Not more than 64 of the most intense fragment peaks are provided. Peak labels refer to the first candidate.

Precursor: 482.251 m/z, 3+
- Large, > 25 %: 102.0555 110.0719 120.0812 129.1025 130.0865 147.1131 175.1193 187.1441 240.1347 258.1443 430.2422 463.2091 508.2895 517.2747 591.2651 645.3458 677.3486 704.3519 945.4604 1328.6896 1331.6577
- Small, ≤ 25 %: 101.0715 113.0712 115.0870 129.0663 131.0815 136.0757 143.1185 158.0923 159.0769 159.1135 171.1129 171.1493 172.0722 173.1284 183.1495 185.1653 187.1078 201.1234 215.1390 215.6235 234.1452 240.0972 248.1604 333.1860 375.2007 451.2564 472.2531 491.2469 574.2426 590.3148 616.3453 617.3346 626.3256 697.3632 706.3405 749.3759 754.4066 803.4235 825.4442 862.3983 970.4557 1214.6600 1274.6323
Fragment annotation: 147.11 = y1; 234.15 = y2; 491.25 = y4; 590.31 = y5; 677.35 = y6; 1274.63 = y12; 1331.66 = y13; 171.11 = b2; 258.14 = b3; 626.33 = b6; 697.36 = b7; 129.10 = y1-H2O; 130.09 = y1-NH3; 240.13 = b3-H2O; 143.12 = a2; 101.07 = immonium Q; 102.06 = immonium E
Candidates, best first:
1. LGSRPDAASVEQSK, probability 0.99
PTMs: none
Calculated mass: 1443.7318 Da
Intensity explained: 36%
Observed mass: 1443.731 Da
Order taken from the database: R4-D6, E11-Q12

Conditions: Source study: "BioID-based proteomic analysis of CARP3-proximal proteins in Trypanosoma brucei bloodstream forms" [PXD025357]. Sample source (organism): Trypanosoma brucei. Sample conditions: material: cells; time: bloodstream form. The sample was digested using trypsin. The mass spectrometer used for acquisition was Q Exactive. Fragment m/z values are singly charged equivalents where a charge could be assigned, and as recorded otherwise.